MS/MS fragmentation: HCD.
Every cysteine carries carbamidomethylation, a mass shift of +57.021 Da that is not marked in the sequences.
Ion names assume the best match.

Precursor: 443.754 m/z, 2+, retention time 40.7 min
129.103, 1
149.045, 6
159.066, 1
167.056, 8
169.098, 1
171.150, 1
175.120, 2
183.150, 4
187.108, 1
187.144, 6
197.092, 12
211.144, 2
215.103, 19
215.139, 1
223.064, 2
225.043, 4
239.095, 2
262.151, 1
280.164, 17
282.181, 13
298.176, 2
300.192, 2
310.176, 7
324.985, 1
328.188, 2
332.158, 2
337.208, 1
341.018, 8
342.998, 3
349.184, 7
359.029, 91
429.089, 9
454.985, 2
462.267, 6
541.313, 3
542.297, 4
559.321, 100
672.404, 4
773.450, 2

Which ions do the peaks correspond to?
175.120 is y1 +R | 262.151 is y2 +S | 349.184 is y3 +S | 462.267 is y4 +L | 559.321 is y5 +P | 280.164 is y5++ | 672.404 is y6 +L | 773.450 is y7 +T | 215.103 is b2 +[Acetyl]-AT | 328.188 is b3 +L | 332.158 is y3-NH3 | 541.313 is y5-H2O | 542.297 is y5-NH3 | 197.092 is b2-H2O | 310.176 is b3-H2O | 187.108 is a2 | 300.192 is a3 | 183.150 is int. LP-CO | 187.144 is int. TL-CO | 211.144 is int. LP | 215.139 is int. TL | 298.176 is int. PLS

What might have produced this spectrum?
[Acetyl]-ATLPLSSR (prob. 99%)

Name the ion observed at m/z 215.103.
m/z 215.103 = b2; the first 2 residues (AT), charge 1+.

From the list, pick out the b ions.
b2 and b3.

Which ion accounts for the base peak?
The ion y5 accounts for m/z 559.321: the last 5 residues (PLSSR), charge 1+.

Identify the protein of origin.
DNA-binding protein RFX5 (RFX5, P48382), residues 363 to 370.